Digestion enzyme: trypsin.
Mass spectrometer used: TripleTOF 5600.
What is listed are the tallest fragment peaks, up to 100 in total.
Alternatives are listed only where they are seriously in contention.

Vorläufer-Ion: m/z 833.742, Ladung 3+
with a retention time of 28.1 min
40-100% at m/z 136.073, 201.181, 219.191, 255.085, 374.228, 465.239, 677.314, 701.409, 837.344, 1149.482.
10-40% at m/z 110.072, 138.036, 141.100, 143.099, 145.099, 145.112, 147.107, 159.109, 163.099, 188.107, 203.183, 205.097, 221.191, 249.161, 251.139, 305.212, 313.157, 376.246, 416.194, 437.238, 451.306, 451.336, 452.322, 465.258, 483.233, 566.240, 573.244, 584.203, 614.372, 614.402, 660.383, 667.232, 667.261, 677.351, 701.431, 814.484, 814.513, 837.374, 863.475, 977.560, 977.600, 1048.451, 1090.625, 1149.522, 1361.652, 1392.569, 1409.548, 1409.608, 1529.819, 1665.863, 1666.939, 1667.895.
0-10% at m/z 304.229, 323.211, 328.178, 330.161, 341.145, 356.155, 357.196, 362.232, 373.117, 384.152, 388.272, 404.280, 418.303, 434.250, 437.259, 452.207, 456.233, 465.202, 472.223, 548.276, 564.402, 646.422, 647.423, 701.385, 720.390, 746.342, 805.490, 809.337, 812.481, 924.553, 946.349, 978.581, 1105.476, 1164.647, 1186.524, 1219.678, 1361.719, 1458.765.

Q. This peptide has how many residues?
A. The peptide has 15 residues.

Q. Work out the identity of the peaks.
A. [(136.073, "immonium Y"), (305.212, "tag ion"), (373.117, "internal PDC[Carbamidomethyl]"), (437.238, "a_1"), (451.306, "y_1"), (465.239, "b_1"), (584.203, "internal PDC[Carbamidomethyl]PN"), (614.372, "y_2"), (677.314, "b_3"), (701.409, "y_3"), (814.484, "y_4"), (837.344, "b_4"), (977.560, "y_5"), (1048.451, "b_6"), (1090.625, "y_6"), (1149.482, "b_7"), (1219.678, "y_7"), (1392.569, "b_9-NH3"), (1409.548, "b_9")]

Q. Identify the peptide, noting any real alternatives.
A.
* [iTRAQ8plex]-C[Carbamidomethyl]PDC[Carbamidomethyl]PNTMEIYISYK[iTRAQ8plex] [0.99]

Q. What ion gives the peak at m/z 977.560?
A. m/z 977.560 is labelled y_5, which refers to the last 5 residues (YISYK), charge 1+.